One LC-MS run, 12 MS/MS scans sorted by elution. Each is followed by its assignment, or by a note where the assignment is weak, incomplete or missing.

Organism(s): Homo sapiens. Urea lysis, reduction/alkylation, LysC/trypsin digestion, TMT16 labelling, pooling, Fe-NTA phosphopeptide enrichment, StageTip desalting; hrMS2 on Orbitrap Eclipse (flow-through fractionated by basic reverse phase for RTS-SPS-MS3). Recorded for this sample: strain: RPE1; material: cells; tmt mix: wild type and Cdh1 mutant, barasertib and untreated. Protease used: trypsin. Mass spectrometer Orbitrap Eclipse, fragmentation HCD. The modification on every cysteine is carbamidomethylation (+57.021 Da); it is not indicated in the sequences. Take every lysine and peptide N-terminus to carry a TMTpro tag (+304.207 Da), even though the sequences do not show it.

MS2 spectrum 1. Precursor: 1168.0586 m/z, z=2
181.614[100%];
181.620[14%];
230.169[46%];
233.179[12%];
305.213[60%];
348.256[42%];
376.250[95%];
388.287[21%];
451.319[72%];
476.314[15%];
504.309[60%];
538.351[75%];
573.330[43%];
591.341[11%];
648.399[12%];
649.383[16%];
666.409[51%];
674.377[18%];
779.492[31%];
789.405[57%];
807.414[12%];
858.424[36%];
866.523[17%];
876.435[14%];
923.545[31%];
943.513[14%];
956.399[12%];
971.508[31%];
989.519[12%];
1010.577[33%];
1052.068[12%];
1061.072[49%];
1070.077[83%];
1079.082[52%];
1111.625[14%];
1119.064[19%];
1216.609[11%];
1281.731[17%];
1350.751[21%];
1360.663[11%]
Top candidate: AQST(ph)DS(ph)LGTSGSLQSK
Estimated confidence: 0.40
Other possibilities: AQS(ph)TDS(ph)LGTSGSLQSK [0.20]; AQST(ph)DSLGT(ph)SGSLQSK [0.20]; AQS(ph)TDSLGT(ph)SGSLQSK [0.10]
Explained peaks (top candidate):
376.250  b1
538.351  y2
451.319  y1
305.213  intact tag
504.309  b2
789.405  b5-H3PO4
666.409  y3
573.330  b3-H2O
348.256  a1
1010.577  y7
923.545  y6
779.492  y4
1350.751  y11-H3PO4
1119.064  precursor-H3PO4²⁺
674.377  b4-H3PO4
866.523  y5
1281.731  y10
649.383  y3-NH3
476.314  a2
1111.625  y8
956.399  b6-H3PO4
648.399  y3-H2O
591.341  b3

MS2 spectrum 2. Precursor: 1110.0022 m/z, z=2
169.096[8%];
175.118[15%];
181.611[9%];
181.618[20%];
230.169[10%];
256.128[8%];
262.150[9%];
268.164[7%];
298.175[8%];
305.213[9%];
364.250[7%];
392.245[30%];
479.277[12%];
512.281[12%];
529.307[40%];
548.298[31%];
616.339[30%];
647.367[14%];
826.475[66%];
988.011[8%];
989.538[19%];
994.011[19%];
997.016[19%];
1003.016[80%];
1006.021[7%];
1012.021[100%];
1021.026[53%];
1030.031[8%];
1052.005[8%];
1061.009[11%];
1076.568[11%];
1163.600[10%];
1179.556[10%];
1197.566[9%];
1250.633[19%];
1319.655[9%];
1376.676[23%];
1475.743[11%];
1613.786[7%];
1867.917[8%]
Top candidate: SSS(ph)VGS(ph)SSSYPISPAVSR
Estimated confidence: 0.95
Other possibilities: nothing close
Explained peaks:
826.475  y8
529.307  y5
548.298  b3-H3PO4
392.245  b1
616.339  y6
1376.676  y14-H3PO4
989.538  y9
1250.633  y12
175.118  y1
647.367  b4-H3PO4
479.277  b2
512.281  y5-NH3
1061.009  precursor-H3PO4²⁺
1076.568  y10
1475.743  y15-H3PO4
1163.600  y11
305.213  intact tag
1319.655  y13-H3PO4
262.150  y2
256.128  int SPA
298.175  int PIS
169.096  int PA
268.164  int PAV
364.250  a1

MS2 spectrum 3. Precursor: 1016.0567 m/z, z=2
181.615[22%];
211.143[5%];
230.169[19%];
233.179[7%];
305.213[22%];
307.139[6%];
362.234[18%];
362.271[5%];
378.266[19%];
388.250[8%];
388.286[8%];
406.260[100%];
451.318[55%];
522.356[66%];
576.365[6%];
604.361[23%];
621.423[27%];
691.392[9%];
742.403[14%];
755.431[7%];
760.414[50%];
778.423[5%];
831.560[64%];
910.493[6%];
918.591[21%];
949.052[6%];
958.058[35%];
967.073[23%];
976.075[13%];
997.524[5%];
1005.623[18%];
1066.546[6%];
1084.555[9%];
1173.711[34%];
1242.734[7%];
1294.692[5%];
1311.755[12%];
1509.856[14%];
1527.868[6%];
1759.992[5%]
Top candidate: TPTSS(ph)PASSPLVAK
Estimated confidence: 0.99
Other possibilities: nothing close
Explained peaks:
406.260  b1
522.356  y2
831.560  y5
451.318  y1
760.414  b5-H3PO4
1173.711  y9
621.423  y3
604.361  b3
305.213  intact tag
918.591  y6
378.266  a1
1005.623  y7
691.392  b4
1242.734  y10-H3PO4
576.365  a3
1527.868  y13-H3PO4
211.143  int PL

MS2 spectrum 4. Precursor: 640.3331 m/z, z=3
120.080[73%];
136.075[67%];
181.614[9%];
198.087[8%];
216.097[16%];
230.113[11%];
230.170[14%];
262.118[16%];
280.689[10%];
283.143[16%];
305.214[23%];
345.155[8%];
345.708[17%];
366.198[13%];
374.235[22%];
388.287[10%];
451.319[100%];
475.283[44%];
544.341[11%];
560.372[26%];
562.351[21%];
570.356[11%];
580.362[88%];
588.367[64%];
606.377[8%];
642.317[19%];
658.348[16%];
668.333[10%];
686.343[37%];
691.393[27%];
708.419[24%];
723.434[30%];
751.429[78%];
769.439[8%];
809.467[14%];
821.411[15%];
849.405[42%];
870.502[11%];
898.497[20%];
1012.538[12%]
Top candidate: S(ph)TLYFNTQEK
Estimated confidence: 0.95
Other possibilities: nothing close
Explained peaks:
451.319  y1
580.362  y2
751.429  b4-H3PO4
120.080  imm(F)
136.075  imm(Y)
588.367  b3-H3PO4
475.283  b2-H3PO4
849.405  b4
686.343  b3
691.393  y3-NH3
708.419  y3
305.214  intact tag
562.351  y2-H2O
898.497  b5-H3PO4
345.708  y3-H2O²⁺
262.118  int FN
658.348  a3
216.097  int NT
821.411  a4
809.467  y4
1012.538  b6-H3PO4
230.113  int TQ
668.333  b3-H2O
198.087  int NT-H2O

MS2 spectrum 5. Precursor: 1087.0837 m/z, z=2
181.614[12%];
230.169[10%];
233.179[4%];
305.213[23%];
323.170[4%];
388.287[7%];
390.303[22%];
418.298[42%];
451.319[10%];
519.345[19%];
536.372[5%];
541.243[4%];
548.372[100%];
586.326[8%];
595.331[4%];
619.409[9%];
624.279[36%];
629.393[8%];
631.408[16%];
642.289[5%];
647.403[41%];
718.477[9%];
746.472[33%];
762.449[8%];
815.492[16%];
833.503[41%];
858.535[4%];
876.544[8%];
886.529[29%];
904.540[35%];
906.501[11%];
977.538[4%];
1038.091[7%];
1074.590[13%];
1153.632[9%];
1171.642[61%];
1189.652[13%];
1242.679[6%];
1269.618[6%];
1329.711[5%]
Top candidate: ITQVSAPPAGSMT(ph)PK
Estimated confidence: 0.98
Other possibilities: nothing close
Explained peaks:
548.372  y2
1171.642  y9-H3PO4
418.298  b1
647.403  b3
833.503  b5
904.540  b6
746.472  b4
886.529  b6-H2O
305.213  intact tag
390.303  a1
519.345  b2
815.492  b5-H2O
631.408  y3-H3PO4
1074.590  y8-H3PO4
906.501  y6-H3PO4
451.319  y1
718.477  a4
619.409  a3
762.449  y4-H3PO4
586.326  y9-H3PO4²⁺
876.544  a6
629.393  b3-H2O
1038.091  precursor-H3PO4²⁺
1269.618  y9
1242.679  y10-H3PO4
1329.711  y11-H3PO4
541.243  int PPAGSM
977.538  y7-H3PO4
323.170  int PPAG

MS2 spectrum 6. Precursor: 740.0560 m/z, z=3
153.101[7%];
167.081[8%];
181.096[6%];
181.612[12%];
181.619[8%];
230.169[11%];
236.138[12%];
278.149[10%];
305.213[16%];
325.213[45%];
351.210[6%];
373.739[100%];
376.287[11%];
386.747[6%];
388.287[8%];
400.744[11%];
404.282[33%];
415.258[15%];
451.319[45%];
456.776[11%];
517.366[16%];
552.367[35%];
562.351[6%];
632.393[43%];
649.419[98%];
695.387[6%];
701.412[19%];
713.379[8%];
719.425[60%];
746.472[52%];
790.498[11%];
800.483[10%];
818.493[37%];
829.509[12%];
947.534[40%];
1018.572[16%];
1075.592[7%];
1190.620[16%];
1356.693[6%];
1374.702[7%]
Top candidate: VLDSVEAGDTT(ph)PPTK
Estimated confidence: 0.98
Other possibilities: nothing close
Explained peaks:
373.739  y4²⁺
649.419  y3
719.425  b4
746.472  y4
325.213  y3²⁺
451.319  y1
632.393  b3
947.534  b6
818.493  b5
552.367  y2
404.282  b1
701.412  b4-H2O
1018.572  b7
1190.620  b9
517.366  b2
305.213  intact tag
415.258  y5-H3PO4²⁺
829.509  y5-H3PO4
376.287  a1
790.498  a5
800.483  b5-H2O
1374.702  b11-H3PO4
1075.592  b8

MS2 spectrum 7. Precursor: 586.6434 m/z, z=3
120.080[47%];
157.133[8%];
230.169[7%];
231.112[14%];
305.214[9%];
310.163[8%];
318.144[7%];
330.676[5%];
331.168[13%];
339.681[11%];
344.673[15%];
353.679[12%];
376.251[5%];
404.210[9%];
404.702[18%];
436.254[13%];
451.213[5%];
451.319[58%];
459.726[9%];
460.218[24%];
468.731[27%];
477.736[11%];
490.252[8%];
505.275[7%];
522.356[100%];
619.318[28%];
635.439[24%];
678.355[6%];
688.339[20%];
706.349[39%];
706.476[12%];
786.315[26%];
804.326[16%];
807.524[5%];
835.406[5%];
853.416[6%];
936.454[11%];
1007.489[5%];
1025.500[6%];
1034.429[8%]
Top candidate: MS(ph)NSFTAIAK
Estimated confidence: 0.99
Other possibilities: nothing close
Explained peaks:
522.356  y2
451.319  y1
120.080  imm(F)
706.349  b4-H3PO4
619.318  b3-H3PO4
786.315  b4-H2O
635.439  y3
804.326  b4
436.254  b1
706.476  y4
305.214  intact tag
1034.429  b6-H2O
505.275  b2-H3PO4
1025.500  b7-H3PO4
853.416  b5-H3PO4
807.524  y5

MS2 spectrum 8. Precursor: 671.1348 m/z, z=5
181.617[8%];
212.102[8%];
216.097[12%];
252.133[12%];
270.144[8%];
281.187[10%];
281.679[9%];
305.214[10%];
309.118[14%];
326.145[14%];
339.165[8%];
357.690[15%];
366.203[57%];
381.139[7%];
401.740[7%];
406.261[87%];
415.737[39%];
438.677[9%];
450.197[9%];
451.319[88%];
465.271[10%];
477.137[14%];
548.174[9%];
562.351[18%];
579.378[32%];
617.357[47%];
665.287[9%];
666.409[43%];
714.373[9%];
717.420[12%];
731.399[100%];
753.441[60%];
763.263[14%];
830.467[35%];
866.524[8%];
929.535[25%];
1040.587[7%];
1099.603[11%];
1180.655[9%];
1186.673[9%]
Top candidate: TPNNVVST(ph)PAPS(ph)PDASQLASSLSSQK
Estimated confidence: 0.50
Other possibilities: TPNNVVS(ph)TPAPS(ph)PDASQLASSLSSQK [0.20]; TPNNVVST(ph)PAPSPDAS(ph)QLASSLSSQK [0.10]
Explained peaks (top candidate):
731.399  b4
451.319  y1
406.261  b1
753.441  y4
617.357  b3
666.409  y3
830.467  b5
579.378  y2
929.535  b6
562.351  y2-NH3
326.145  int PNN
477.137  int PS(ph)PD
216.097  int SQ
1099.603  b8-H3PO4
305.214  intact tag
281.679  y2-NH3²⁺
548.174  int PS(ph)PDA
714.373  b4-NH3
212.102  int PN
866.524  y5
1040.587  y7

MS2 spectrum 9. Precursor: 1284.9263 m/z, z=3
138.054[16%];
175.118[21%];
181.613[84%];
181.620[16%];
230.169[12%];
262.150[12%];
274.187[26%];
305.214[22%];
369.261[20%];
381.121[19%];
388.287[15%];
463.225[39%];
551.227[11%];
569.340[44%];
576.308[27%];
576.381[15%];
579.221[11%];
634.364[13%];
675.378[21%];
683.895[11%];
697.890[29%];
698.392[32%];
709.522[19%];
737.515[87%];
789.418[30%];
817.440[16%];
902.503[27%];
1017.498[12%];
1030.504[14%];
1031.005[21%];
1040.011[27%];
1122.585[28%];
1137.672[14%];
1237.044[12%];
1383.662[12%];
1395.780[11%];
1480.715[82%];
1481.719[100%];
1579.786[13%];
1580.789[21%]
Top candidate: KPSTDEQTS(ph)S(ph)AEEDVPTCGYLNVLSNSR
Estimated confidence: 0.50
Other possibilities: KPSTDEQT(ph)SS(ph)AEEDVPTCGYLNVLSNSR [0.25]; KPSTDEQT(ph)S(ph)SAEEDVPTCGYLNVLSNSR [0.20]
Explained peaks (top candidate):
1481.719  y13+i
737.515  b1
1480.715  y13
569.340  b5²⁺
463.225  y4
698.392  b7²⁺+i
789.418  y7
697.890  b7²⁺
1122.585  y10
576.308  y5
902.503  y8
305.214  intact tag
175.118  y1
1580.789  y14+i
675.378  y6
369.261  b1²⁺
709.522  a1
381.121  int CGY
1137.672  b5
1579.786  y14
262.150  y2
1383.662  y12
579.221  int PTCGY

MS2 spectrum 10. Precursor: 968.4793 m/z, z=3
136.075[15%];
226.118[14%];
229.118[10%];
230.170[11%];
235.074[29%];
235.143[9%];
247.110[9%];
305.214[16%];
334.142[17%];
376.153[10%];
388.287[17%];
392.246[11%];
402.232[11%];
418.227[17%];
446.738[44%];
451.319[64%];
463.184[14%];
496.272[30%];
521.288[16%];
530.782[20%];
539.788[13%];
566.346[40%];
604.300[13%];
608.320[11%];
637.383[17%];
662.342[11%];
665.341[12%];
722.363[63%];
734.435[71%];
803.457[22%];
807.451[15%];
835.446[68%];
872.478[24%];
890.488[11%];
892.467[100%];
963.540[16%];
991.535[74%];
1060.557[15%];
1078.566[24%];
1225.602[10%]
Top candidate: SESGGLGVSM(ox)VEYVLSSS(ph)PADK
Estimated confidence: 0.98
Other possibilities: nothing close
Explained peaks:
892.467  b7
991.535  b8
734.435  y4
835.446  b6
451.319  y1
722.363  b5
566.346  y2
235.074  int SM(ox)
1078.566  b9
803.457  y5-H3PO4
637.383  y3
334.142  int VSM(ox)
963.540  a8
521.288  b2
305.214  intact tag
136.075  imm(Y)
1060.557  b9-H2O
807.451  a6
463.184  int SM(ox)VE
665.341  b4
402.232  y5-H3PO4²⁺
890.488  y6-H3PO4
608.320  b3
392.246  b1
376.153  int M(ox)VE
1225.602  b10
229.118  int VE
247.110  int M(ox)V

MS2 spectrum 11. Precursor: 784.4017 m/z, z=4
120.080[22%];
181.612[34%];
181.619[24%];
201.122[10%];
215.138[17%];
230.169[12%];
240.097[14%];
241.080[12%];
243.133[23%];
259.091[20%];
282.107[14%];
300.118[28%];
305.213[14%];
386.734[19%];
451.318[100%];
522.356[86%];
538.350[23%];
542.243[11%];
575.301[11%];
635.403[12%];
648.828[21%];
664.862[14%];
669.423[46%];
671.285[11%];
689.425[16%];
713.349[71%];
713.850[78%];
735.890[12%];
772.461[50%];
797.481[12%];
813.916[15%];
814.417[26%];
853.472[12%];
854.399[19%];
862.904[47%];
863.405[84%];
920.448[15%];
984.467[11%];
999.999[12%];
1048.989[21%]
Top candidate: RIDT(ph)PSLEEPSDLEELEQFAK
Estimated confidence: 0.90
Other possibilities: nothing close
Explained peaks:
451.318  y1
522.356  y2
863.405  b12²⁺+i
713.850  b9²⁺+i
713.349  b9²⁺
772.461  b4-H3PO4
862.904  b12²⁺
669.423  y3
300.118  int PSD
814.417  b12-H3PO4²⁺+i
243.133  int LE
120.080  imm(F)
648.828  b8²⁺
259.091  int EE
386.734  b4-H3PO4²⁺
854.399  b12-NH3²⁺
215.138  int LE-CO
689.425  b3
813.916  b12-H3PO4²⁺
305.213  intact tag
282.107  int PSD-H2O
797.481  y4
241.080  int EE-H2O
542.243  int PSDLE
575.301  b7-H2O²⁺
671.285  int PSDLEE
201.122  int SL

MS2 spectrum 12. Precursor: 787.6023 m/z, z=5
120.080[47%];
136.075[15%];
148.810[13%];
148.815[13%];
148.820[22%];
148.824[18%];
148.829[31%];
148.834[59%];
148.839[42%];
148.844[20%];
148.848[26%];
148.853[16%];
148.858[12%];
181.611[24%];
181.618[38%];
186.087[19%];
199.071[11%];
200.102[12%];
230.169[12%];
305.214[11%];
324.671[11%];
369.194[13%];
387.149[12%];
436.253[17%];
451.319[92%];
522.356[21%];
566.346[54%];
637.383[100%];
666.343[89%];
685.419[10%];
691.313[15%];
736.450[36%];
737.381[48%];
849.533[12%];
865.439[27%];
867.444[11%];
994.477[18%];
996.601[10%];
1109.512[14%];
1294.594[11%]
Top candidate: MTEAQEDGQSTSELIGQFGVGFYSAFLVADK
Estimated confidence: 0.90
Other possibilities: nothing close
Explained peaks:
637.383  y3
451.319  y1
666.343  b3
566.346  y2
737.381  b4
120.080  imm(F)
736.450  y4
865.439  b5
186.087  int GQ
994.477  b6
436.253  b1
136.075  imm(Y)
1109.512  b7
200.102  int AQ
849.533  y5
1294.594  b9
305.214  intact tag
996.601  y6